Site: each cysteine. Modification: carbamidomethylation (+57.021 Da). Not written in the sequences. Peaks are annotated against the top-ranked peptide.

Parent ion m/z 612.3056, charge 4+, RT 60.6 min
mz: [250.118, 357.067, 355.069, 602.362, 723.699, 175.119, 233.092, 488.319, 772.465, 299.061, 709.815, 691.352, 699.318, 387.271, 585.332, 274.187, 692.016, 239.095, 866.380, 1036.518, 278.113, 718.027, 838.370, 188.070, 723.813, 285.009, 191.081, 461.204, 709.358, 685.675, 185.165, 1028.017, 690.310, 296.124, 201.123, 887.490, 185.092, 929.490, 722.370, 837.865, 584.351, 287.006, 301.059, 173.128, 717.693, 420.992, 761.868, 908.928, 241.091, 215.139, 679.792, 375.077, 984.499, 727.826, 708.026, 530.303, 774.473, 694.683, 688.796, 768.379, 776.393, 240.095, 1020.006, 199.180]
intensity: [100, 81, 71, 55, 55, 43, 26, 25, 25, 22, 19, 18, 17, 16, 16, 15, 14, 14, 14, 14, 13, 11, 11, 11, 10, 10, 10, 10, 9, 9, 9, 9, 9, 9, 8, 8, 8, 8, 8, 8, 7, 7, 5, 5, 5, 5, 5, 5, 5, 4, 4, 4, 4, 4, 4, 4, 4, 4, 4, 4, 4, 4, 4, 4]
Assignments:
m/z 175.119: y1
m/z 250.118: a2
m/z 274.187: y2
m/z 278.113: b2
m/z 387.271: y3
m/z 461.204: int PSEF
m/z 488.319: y4
m/z 584.351: y5-18
m/z 585.332: y5-17
m/z 602.362: y5
m/z 772.465: y7
m/z 984.499: y18-17^2+
m/z 1028.017: y19-17^2+
m/z 1036.518: y19^2+
Possible sequences:
1. NYPSEFIQTGISAIDGLNTLVR with a potassium ion in place of a proton (+37.956 Da); the site is not settled [tentative, 40%]
Precursor neutral mass: 2445.193 Da

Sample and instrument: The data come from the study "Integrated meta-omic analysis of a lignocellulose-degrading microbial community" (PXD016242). Conditions of this sample: organism: SEM1b microbial consortium (Ruminiclostridium thermocellum, Coprothermobacter proteolyticus, Methanothermobacter thermautotrophicus and others); material: cells from culture; medium: spruce cellulose medium; time: 13 h. The enzyme used for digestion was trypsin. The fragmentation method was HCD, and the measurements were made on Q Exactive.